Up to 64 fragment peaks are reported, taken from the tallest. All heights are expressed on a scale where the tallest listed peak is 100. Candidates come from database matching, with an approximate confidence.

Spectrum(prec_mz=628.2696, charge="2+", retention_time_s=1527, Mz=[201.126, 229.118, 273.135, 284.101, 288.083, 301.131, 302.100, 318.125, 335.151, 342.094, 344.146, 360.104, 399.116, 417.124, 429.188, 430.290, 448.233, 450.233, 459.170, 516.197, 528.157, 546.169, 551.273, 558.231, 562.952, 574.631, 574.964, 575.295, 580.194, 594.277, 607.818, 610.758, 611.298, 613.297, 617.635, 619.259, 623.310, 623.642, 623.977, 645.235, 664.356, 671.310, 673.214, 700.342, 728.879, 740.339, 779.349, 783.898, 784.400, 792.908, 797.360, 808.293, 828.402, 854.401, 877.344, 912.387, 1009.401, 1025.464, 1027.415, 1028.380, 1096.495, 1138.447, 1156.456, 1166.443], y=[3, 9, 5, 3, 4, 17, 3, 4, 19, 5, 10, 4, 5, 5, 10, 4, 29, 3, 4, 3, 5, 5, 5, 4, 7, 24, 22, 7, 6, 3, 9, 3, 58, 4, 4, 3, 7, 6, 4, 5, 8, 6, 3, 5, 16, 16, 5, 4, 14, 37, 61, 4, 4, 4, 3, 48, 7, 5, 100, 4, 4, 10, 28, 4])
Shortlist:
- IDDN(+0.98)GEYIC(+57.02)R [about even, 50%]
- LDDN(+0.98)GEYIC(+57.02)R [about even, 50%]
Leucine and isoleucine cannot be told apart here.
Matched peaks for the first candidate: {"1027.415": "y8", "797.360": "y6", "611.298": "y4", "912.387": "y7", "448.233": "y3", "335.151": "y2", "740.339": "y5", "344.146": "b3", "229.118": "b2", "1009.401": "y8-H2O", "645.235": "b6", "779.349": "y6-H2O", "417.124": "internal-DN(+0.98)GE", "459.170": "b4", "288.083": "internal-DN(+0.98)G", "808.293": "b7", "318.125": "y2-NH3", "619.259": "precursor-H2O^2", "516.197": "b5", "302.100": "internal-N(+0.98)GE", "201.126": "a2", "594.277": "y4-NH3"}

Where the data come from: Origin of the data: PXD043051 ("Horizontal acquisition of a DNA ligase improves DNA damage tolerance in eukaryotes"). The analysed material came from Adineta vaga. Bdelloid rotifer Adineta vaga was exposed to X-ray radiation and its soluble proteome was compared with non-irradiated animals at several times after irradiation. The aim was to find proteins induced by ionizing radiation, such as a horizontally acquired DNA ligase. Soluble protein extraction by Dounce lysis, dialysis, FASP tryptic digestion, nanoUHPLC (C18 25 cm) on timsTOF Pro (Bruker) nanoLC-MS/MS. Conditions of this sample: material: whole animal soluble protein extract. The proteins were cleaved with trypsin. Instrument of acquisition: timsTOF Pro.